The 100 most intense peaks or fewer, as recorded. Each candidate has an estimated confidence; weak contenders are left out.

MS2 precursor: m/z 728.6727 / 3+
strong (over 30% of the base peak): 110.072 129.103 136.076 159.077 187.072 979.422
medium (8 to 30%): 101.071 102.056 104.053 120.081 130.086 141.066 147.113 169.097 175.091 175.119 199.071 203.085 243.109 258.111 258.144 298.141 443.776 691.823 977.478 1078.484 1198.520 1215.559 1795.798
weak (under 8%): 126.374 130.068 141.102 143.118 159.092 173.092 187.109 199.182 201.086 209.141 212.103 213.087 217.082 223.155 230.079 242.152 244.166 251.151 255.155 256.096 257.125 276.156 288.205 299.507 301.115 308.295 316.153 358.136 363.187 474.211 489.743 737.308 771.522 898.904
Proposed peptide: DAADNQLQLHVGANMDQSEK
Confidence in the match: 90%
Formula: C88H142N28O35S; Matched intensity: 66%; Bond coverage: 9 of 19; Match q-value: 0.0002; Precursor neutral mass: 2182.996 Da; Stretches of unproven order: D1-A2, D4-L9, G12-N14, M15-Q17
Labelled peaks:
immonium Q: 101.07
immonium E: 102.06
immonium M: 104.05
immonium H: 110.07
y1-H2O: 129.10
y2-NH3^2: 130.07
y1-NH3: 130.09
y1: 147.11
a2: 159.08
y3-H2O^2: 173.09
b2: 187.07
int. SE-H2O: 199.07
int. SE: 217.08
int. LH-CO: 223.16
int. DN: 230.08
int. QL: 242.15
int. NQ: 243.11
int. LH: 251.15
b3: 258.11
y2-H2O: 258.14
y2: 276.16
int. ADN: 301.12
int. DNQ: 358.14
y3: 363.19
y6: 737.31
y9: 979.42
y10: 1078.48
y11-NH3: 1198.52
y11: 1215.56

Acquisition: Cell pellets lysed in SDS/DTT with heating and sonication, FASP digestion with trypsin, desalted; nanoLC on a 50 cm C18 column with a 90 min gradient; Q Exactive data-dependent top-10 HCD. Conditions of this sample: material: cell pellet. The digestion used trypsin. The experiment used Q Exactive as its mass spectrometer.